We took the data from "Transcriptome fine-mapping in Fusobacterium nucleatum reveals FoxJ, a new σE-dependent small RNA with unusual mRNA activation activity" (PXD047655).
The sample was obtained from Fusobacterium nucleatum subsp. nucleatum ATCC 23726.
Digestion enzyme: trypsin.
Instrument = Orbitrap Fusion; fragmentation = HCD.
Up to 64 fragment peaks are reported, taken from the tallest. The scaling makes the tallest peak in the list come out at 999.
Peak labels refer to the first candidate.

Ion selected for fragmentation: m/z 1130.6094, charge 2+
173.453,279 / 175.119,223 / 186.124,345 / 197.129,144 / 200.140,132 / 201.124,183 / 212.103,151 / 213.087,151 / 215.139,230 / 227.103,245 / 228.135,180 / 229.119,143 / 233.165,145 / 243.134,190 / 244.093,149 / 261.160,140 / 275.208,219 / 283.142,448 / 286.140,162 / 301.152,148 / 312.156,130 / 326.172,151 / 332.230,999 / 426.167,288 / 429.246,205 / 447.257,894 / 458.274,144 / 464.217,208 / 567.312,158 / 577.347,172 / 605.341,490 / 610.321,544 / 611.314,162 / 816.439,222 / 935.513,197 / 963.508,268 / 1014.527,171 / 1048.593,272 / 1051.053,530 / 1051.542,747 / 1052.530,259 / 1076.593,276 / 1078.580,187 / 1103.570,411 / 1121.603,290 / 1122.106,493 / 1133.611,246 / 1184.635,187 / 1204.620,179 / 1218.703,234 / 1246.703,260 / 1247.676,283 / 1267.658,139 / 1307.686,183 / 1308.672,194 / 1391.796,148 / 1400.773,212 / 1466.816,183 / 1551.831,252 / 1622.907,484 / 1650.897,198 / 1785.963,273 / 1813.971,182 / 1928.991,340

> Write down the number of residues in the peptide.
The peptide has 20 residues.

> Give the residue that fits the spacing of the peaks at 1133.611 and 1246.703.
Here the gap is 113.092, a match for leucine or isoleucine (L/I) with its residue mass of 113.084.

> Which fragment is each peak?
186.124 internal GK | 197.129 internal TI-H2O | 212.103 internal PN | 215.139 internal TI | 233.165 internal IF-CO | 261.160 internal IF | 275.208 y2+ | 301.152 internal N(deam)GK | 332.230 y3+ | 429.246 y4-H2O+ | 447.257 y4+ | 458.274 b4+ | 464.217 internal YN(deam)GK | 567.312 b10++ | 577.347 a5+ | 605.341 b5+ | 610.321 y5+ | 816.439 b7+ | 935.513 a8+ | 963.508 b8+ | 1014.527 y9+ | 1048.593 a9+ | 1076.593 b9+ | 1121.603 parent-H2O++ | 1122.106 parent-NH3++ | 1133.611 b10+ | 1184.635 y11+ | 1218.703 a11+ | 1246.703 b11+ | 1551.831 b14+ | 1622.907 a15+ | 1650.897 b15+ | 1785.963 a16+ | 1813.971 b16+ | 1928.991 b17+

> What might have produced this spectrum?
RSTIFPNFIGLTFGVYN(deam)GKK
Probability correct: 99%

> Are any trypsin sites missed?
2, after R1 and K19.

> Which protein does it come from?
Small ribosomal subunit protein uS19 (rpsS, Q8RIF9), residues 38 to 57.